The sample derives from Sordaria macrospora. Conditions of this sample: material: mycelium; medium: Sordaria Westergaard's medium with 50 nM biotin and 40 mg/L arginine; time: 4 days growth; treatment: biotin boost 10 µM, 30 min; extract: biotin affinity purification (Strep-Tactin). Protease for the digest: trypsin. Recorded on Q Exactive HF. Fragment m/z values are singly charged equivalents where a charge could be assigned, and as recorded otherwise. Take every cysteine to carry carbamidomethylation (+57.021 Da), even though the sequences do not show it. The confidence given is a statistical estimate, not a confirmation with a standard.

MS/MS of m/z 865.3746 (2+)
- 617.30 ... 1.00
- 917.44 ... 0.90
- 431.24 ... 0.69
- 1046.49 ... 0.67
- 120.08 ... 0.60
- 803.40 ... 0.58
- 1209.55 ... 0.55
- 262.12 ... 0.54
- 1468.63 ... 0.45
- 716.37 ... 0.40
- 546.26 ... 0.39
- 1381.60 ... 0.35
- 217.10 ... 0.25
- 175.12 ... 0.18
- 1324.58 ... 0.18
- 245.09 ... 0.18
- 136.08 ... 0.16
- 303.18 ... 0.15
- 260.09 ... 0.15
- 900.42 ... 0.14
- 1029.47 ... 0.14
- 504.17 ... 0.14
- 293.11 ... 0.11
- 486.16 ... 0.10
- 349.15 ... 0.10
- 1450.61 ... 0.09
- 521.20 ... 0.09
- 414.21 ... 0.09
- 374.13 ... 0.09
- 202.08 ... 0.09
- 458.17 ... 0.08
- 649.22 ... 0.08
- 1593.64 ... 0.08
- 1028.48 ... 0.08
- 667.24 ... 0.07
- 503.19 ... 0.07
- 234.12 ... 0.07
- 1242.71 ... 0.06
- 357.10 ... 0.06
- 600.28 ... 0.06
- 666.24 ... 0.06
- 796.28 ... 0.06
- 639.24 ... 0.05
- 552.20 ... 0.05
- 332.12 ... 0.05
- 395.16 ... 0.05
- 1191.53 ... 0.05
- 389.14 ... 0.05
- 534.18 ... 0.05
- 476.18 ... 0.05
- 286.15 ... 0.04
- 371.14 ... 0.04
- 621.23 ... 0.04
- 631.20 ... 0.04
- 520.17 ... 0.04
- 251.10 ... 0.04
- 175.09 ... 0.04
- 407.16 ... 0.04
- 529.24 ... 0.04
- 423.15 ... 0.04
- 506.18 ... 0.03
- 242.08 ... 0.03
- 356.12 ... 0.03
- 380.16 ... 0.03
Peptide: FNSGDYENSVADQQR
How sure: very strong, 99%
Explained intensity: 87%
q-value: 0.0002
From protein: Alpha-1,4 glucan phosphorylase (SMACR_09126, A0A8S8ZGG3)
Fragment annotation:
617.30  y5
917.44  y8
431.24  y3
1046.49  y9
120.08  imm F
803.40  y7
1209.55  y10
262.12  b2
1468.63  y13
716.37  y6
546.26  y4
1381.60  y12
175.12  y1
1324.58  y11
245.09  b2-NH3
136.08  imm Y
303.18  y2
260.09  int SGD
900.42  y8-NH3
1029.47  y9-NH3
504.17  b5-NH3
293.11  int YE
349.15  b3
1450.61  y13-H2O
521.20  b5
414.21  y3-NH3
374.13  int NSGD
202.08  int NS
1028.48  y9-H2O
667.24  b6-NH3
503.19  b5-H2O
234.12  a2
600.28  y5-NH3
796.28  b7-NH3
332.12  b3-NH3
389.14  b4-NH3
286.15  y2-NH3
407.16  int YEN
529.24  y4-NH3
423.15  int SGDY
242.08  int SGD-H2O